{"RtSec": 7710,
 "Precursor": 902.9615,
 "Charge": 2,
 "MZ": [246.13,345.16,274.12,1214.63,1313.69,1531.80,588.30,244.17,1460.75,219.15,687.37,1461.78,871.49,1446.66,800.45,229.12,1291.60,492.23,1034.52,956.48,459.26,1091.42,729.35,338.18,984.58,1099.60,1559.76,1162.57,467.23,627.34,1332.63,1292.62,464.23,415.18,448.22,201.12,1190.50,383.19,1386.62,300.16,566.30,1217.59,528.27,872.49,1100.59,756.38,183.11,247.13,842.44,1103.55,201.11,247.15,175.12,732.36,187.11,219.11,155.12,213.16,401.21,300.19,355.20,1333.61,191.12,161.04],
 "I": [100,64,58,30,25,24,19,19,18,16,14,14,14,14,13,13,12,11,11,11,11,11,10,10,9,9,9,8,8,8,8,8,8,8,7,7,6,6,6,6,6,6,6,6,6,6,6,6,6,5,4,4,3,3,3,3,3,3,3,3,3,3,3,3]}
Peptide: C(cam)IAFVDDLALVESQPK [almost certain]
Mods: carbamidomethylation on C1 | Formula: C80H129N19O26S | Calculated monoisotopic mass: 1803.9077 Da | Explained intensity: 62% | Backbone bonds with an ion: 12 of 15 | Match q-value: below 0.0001 | Protein match: Translation initiation factor IF-3 (infC, A0A1Z3N990) | Protein's organism: Bdellovibrio bacteriovorus | Observed mass: 1803.908 Da
Fragment annotation: 191.12 = int(AF-CO), 201.12 = int(DL-CO), 213.16 = int(LV), 219.11 = int(AF), 229.12 = int(DL), 244.17 = y2, 246.13 = a2, 274.12 = b2, 300.16 = int(DLA), 345.16 = b3, 355.20 = y3-NH3, 415.18 = int(DDLA), 459.26 = y4, 464.23 = a4, 492.23 = b4, 588.30 = y5, 687.37 = y6, 800.45 = y7, 871.49 = y8, 984.58 = y9, 1099.60 = y10, 1214.63 = y11, 1313.69 = y12, 1531.80 = y14
Probable second peptide in the scan: FVLNDNFNLYVEYR [z=2] - 175.12 = y1, 338.18 = y2, 467.23 = y3, 566.30 = y4, 842.44 = y6, 956.48 = y7, 1103.55 = y8, 1217.59 = y9, 1332.63 = y10, 1446.66 = y11

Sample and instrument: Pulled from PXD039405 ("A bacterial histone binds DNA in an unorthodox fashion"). Recorded for this sample: organism: Bdellovibrio bacteriovorus; material: cells; extract: whole cell extract; method: Q Exactive, HCD, 120 min gradient. The digesting enzyme was trypsin. Tandem mass spectra were obtained by HCD.